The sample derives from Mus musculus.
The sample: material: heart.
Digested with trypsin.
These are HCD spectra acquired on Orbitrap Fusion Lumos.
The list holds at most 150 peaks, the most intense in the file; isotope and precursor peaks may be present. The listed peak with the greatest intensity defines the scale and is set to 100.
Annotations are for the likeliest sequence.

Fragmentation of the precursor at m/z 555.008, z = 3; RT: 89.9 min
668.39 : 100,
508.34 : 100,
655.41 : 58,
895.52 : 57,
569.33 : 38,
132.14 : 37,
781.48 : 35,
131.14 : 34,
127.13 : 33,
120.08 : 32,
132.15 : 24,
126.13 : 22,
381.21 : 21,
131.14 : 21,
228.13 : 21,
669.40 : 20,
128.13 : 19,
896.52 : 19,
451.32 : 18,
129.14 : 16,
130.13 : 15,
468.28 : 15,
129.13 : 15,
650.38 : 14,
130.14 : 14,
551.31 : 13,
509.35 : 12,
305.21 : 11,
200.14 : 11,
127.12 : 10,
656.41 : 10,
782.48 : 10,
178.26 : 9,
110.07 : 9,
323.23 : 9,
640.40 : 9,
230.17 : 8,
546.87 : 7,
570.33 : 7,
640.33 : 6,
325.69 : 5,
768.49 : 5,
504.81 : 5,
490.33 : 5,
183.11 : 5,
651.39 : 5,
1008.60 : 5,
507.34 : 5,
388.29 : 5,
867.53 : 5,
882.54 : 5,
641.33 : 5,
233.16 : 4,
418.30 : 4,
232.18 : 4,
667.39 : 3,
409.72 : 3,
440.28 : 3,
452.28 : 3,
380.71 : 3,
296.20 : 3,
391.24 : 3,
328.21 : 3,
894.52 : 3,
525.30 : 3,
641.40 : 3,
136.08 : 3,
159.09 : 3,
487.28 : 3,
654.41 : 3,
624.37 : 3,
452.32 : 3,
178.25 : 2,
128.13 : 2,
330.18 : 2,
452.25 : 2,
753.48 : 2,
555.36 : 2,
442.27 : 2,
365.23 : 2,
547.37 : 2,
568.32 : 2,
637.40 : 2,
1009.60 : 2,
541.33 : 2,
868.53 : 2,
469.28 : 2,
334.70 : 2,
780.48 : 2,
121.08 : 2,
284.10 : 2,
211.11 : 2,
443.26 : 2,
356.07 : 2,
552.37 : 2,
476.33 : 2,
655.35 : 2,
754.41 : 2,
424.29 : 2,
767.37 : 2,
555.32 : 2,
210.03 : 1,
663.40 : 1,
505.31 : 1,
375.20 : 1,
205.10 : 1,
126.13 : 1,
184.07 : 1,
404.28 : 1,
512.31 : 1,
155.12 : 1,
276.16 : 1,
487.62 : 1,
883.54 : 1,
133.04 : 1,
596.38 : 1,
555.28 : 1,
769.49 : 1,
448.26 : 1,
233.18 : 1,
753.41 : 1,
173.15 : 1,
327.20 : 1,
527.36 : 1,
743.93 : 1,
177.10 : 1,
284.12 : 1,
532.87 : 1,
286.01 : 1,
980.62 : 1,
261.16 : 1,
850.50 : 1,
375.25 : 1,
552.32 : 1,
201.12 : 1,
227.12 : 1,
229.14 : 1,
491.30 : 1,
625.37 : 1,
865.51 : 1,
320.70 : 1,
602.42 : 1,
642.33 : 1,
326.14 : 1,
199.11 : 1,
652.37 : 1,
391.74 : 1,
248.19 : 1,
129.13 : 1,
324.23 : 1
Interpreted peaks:
- 451.32: y1
- 508.34: y2
- 655.41: y3
- 328.21: y3 2+
- 768.49: y4
- 882.54: y5
- 468.28: b1
- 569.33: b2
- 668.39: b3
- 781.48: b4
- 895.52: b5
- 1008.60: b6
- 637.40: y3-H2O
- 865.51: y5-NH3
- 551.31: b2-H2O
- 650.38: b3-H2O
- 440.28: a1
- 541.33: a2
- 640.40: a3
- 753.48: a4
- 867.53: a5
- 177.10: int FG-CO
- 183.11: int TV-H2O
- 200.14: int IN-CO
- 201.12: int TV
- 205.10: int FG
- 228.13: int IN
- 233.16: int LF-CO
- 261.16: int LF
- 327.20: int VIN
- 375.20: int NLF
- 120.08: immonium F
- 136.08: immonium Y
- 305.21: tag ion
- 126.13: reporter ion
- 126.13: reporter ion
- 127.12: reporter ion
- 127.13: reporter ion
- 128.13: reporter ion
- 128.13: reporter ion
- 129.13: reporter ion
- 129.13: reporter ion
- 129.14: reporter ion
- 130.13: reporter ion
- 130.14: reporter ion
- 131.14: reporter ion
- 131.14: reporter ion
- 132.14: reporter ion
- 132.15: reporter ion
- 121.08: immonium F 13C
- 229.14: int IN 13C
- 452.32: y1 13C
- 469.28: b1 13C
- 509.35: y2 13C
- 552.32: b2-H2O 13C
- 570.33: b2 13C
- 641.40: a3 13C
- 651.39: b3-H2O 13C
- 656.41: y3 13C
- 669.40: b3 13C
- 769.49: y4 13C
- 782.48: b4 13C
- 868.53: a5 13C
- 883.54: y5 13C
- 896.52: b5 13C
- 1009.60: b6 13C
Suggested sequence: [+304.2071]-YTVINLFGK[+304.2071]
Estimated probability: 0.99
Monoisotopic mass: 1662.0002 Da; Bonds covered: 8 of 8; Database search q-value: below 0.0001; Protein match: Titin (Ttn, A2ASS6); Residues: 32968-32976; Organism: Mus musculus